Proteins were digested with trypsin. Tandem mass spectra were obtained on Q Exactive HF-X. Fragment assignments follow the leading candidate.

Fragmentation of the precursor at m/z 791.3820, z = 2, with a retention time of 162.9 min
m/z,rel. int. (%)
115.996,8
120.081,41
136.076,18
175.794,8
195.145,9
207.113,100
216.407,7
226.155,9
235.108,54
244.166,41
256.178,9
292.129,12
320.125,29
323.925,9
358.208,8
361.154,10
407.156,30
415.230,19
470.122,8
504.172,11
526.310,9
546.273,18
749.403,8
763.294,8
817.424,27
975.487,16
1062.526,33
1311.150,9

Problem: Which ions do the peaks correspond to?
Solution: F immonium = 120.081 | a2 = 207.113 | y2-H2O = 226.155 | b2 = 235.108 | y2 = 244.166 | b3 = 292.129 | internal FGD = 320.125 | y3 = 358.208 | b4 = 407.156 | y4 = 415.230 | y5 = 546.273 | y8 = 817.424 | y10 = 975.487 | y11 = 1062.526

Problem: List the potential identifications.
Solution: SFGDLSSASAIMGNPK (prob. 0.99)

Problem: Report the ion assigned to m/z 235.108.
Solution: mz=235.108; ion=b2; description=the first 2 residues (SF), charge 1+

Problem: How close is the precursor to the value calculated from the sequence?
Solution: Error -0.6 ppm vs. calculated m/z 791.3825.